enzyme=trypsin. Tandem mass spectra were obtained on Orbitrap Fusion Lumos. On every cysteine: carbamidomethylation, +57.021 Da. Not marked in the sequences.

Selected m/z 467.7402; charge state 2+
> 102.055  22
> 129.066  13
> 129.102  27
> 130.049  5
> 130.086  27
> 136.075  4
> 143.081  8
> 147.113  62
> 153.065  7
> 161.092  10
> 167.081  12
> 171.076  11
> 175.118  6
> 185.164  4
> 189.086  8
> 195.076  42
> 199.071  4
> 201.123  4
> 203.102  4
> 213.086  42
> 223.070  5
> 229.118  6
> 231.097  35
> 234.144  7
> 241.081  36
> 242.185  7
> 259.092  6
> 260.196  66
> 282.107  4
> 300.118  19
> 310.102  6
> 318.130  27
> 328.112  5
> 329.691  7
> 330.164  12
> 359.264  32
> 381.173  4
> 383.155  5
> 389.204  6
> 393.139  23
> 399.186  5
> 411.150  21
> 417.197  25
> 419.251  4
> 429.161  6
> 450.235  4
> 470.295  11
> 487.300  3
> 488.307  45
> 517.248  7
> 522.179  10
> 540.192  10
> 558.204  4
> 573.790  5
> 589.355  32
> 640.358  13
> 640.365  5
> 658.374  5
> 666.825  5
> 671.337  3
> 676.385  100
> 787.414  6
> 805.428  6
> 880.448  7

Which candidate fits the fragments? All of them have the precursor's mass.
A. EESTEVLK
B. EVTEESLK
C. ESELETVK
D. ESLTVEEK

Option A, EESTEVLK.

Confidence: 99%
Peak assignments:
| m/z | ion |
|---|---|
| 147.113 | y1 |
| 260.196 | y2 |
| 359.264 | y3 |
| 488.307 | y4 |
| 589.355 | y5 |
| 676.385 | y6 |
| 805.428 | y7 |
| 259.092 | b2 |
| 129.102 | y1-H2O |
| 130.086 | y1-NH3 |
| 242.185 | y2-H2O |
| 470.295 | y4-H2O |
| 658.374 | y6-H2O |
| 329.691 | y6-H2O++ |
| 787.414 | y7-H2O |
| 241.081 | b2-H2O |
| 328.112 | b3-H2O |
| 429.161 | b4-H2O |
| 558.204 | b5-H2O |
| 102.055 | a1 |
| 231.097 | a2 |
| 318.130 | a3 |
| 161.092 | int ST-CO |
| 171.076 | int ST-H2O |
| 189.086 | int ST |
| 201.123 | int EV-CO |
| 229.118 | int EV |
| 330.164 | int TEV |
| 417.197 | int STEV |